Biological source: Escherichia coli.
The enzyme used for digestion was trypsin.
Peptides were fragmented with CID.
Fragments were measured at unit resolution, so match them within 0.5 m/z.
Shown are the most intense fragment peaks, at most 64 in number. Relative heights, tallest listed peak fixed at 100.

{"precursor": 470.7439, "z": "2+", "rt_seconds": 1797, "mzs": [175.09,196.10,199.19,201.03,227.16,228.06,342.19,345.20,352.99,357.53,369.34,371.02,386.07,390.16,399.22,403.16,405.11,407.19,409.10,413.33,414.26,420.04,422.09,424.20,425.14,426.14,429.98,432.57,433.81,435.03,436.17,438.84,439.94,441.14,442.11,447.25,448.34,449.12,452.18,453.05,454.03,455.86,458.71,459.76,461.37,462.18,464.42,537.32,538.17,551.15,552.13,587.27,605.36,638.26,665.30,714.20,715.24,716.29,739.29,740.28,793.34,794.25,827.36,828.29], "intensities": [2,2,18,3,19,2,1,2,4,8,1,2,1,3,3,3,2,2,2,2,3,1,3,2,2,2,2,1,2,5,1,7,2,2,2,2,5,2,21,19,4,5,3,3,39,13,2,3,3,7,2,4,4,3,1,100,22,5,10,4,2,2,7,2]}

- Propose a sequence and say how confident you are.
  ILYEQM(ox)K
P(correct): 99%

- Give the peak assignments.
  422.09 y3, 551.15 y4, 714.20 y5, 827.36 y6, 414.26 y6^2, 227.16 b2, 390.16 b3, 199.19 a2, 461.37 prec-H2O^2, 552.13 y4 13C, 715.24 y5 13C, 828.29 y6 13C

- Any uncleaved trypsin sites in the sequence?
  It has none.

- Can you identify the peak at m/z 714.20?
  Peak at m/z 714.20, assigned y5: the last 5 residues (YEQMK), charge 1+.